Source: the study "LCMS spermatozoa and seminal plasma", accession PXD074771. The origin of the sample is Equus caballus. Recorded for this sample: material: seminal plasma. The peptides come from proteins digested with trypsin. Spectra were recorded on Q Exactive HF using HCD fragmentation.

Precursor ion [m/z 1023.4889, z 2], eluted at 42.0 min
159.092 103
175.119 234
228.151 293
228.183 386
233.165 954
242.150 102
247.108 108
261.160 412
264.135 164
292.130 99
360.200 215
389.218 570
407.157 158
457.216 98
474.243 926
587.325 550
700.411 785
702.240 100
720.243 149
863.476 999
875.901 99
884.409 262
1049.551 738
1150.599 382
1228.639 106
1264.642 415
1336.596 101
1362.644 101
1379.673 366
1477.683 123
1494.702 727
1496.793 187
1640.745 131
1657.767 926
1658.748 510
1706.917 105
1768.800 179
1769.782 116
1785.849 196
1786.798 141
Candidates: {"FIQYDDNTWYLINGQR": "almost certain"}
Mods: none
Calculated monoisotopic mass: 2044.9643 Da
Mass error: -0.5 ppm
Intensity explained: 81%
Bonds covered: 13 of 15
Protein: Amine oxidase (LOC100147151, F7CWC8)
Order not fixed by the main ion series: F1-I2, G14-Q15
Annotation: y1+ 175.119, y3+ 360.200, y4+ 474.243, y5+ 587.325, y6+ 700.411, y7+ 863.476, y8+ 1049.551, y9+ 1150.599, y10+ 1264.642, y11+ 1379.673, y12+ 1494.702, y13+ 1657.767, b2+ 261.160, b3+ 389.218, y4-NH3+ 457.216, y11-NH3+ 1362.644, y12-NH3+ 1477.683, y13-NH3+ 1640.745, y14-NH3+ 1768.800, y14-H2O++ 884.409, a2+ 233.165, internal IQ 242.150, internal QY-CO 264.135, internal QY 292.130, internal QYD 407.157, immonium W 159.092